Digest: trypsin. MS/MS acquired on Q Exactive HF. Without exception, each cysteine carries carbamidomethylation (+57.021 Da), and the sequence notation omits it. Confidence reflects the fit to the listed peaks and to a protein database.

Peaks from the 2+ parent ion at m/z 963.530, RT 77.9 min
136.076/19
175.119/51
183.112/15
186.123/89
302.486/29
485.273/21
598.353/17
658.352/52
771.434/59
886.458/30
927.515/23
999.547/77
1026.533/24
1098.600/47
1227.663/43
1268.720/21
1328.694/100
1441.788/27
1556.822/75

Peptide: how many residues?
Residue count: 18.

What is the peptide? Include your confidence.
  LAGKDITEVLDLPVSEAR, probability 99%

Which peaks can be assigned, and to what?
{"175.119": "y1", "186.123": "internal GK", "485.273": "b5", "598.353": "b6", "658.352": "y6", "771.434": "y7", "886.458": "y8", "927.515": "b9", "999.547": "y9", "1098.600": "y10", "1227.663": "y11", "1268.720": "b12", "1328.694": "y12", "1441.788": "y13", "1556.822": "y14"}

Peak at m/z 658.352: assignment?
The peak at m/z 658.352 belongs to y6, i.e. the last 6 residues (PVSEAR), charge 1+.

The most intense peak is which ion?
Identity of m/z 1328.694: y12 - the last 12 residues (TEVLDLPVSEAR), charge 1+.